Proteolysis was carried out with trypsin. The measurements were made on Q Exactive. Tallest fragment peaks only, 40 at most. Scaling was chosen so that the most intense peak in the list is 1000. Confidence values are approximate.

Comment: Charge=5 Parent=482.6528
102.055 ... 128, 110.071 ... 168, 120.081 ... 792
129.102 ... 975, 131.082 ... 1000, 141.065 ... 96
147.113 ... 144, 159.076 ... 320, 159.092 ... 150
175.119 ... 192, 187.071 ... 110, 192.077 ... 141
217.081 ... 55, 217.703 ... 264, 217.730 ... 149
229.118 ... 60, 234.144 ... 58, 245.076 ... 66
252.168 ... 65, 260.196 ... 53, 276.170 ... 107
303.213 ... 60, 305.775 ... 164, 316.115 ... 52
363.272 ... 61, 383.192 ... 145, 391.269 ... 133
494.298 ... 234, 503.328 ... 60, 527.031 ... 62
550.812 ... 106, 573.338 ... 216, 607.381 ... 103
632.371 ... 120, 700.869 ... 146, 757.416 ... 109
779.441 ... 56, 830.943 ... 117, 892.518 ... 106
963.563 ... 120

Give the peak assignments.
175.119 [y1 +R], 303.213 [y2 +K], 503.328 [y4 +SI], 252.168 [y4++], 632.371 [y5 +E], 779.441 [y6 +F], 892.518 [y7 +L], 963.563 [y8 +A], 550.812 [y9++ +H], 700.869 [y11++ +NW], 757.416 [y12++ +L], 830.943 [y13++ +F], 159.076 [b2 +SA], 141.065 [b2-H2O], 131.082 [a2], 187.071 [AD internal], 217.081 [ES internal], 245.076 [DE internal], 276.170 [FK internal], 316.115 [ADE internal], 102.055 [E immonium], 110.071 [H immonium], 120.081 [F immonium], 159.092 [W immonium]

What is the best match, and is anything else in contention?
SAFKADEFLNWHALFESIKR
Posterior probability: 0.99